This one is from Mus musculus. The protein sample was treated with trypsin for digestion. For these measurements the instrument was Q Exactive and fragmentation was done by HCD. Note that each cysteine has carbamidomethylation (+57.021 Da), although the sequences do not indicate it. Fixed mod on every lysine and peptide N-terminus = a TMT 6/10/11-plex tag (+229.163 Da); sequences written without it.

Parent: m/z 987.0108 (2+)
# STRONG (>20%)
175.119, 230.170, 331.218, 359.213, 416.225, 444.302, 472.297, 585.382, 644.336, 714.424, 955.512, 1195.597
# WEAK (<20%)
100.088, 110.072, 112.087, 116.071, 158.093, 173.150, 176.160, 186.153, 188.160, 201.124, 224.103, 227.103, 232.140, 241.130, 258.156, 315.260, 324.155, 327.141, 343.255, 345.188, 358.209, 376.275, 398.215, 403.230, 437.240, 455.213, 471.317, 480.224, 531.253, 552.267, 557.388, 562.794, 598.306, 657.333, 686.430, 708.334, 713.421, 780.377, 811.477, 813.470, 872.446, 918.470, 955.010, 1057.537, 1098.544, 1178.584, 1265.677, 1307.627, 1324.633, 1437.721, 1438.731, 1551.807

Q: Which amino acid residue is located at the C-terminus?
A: Arginine (R)

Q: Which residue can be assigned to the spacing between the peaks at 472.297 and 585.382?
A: The match is leucine or isoleucine (L/I): gap 113.085, residue mass 113.084.

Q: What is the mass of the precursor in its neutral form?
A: 1972.007 Da. Working: subtract the proton mass 1.00728 from the m/z, then multiply by 2.

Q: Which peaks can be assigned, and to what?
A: 112.087 -> immonium R-NH3, 158.093 -> y1-NH3, 175.119 -> y1, 227.103 -> internal EP, 230.170 -> intact tag, 258.156 -> y2-CH4SO, 324.155 -> internal EPP, 331.218 -> a1, 345.188 -> y3-CH4SO, 359.213 -> b1, 416.225 -> y4-CH4SO, 437.240 -> internal LEPP, 444.302 -> a2, 455.213 -> internal PEID, 472.297 -> b2, 480.224 -> y4, 531.253 -> y5-CH4SO, 552.267 -> internal PPEID, 557.388 -> a3, 585.382 -> b3, 644.336 -> y6-CH4SO, 686.430 -> a4, 708.334 -> y6, 714.424 -> b4, 811.477 -> b5, 872.446 -> y8-CH4SO, 955.010 -> p-CH4SO 2+, 955.512 -> p-CH4SO 2+ iso1, 1098.544 -> y10-CH4SO, 1195.597 -> y11-CH4SO, 1265.677 -> b9, 1324.633 -> y12-CH4SO, 1437.721 -> y13-CH4SO, 1438.731 -> y13-CH4SO iso1

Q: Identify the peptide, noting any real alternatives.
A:
1) EILEPPEIDLDASM(ox)R	99%

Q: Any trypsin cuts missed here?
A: It has none.

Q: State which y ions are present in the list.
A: y1, y4 and y6.

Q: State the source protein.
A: Titin (Ttn, A2ASS6), residues 20388 to 20402.

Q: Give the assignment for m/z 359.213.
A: Ion: b1. m/z: 359.213. Corresponds to the first residue (E), charge 1+.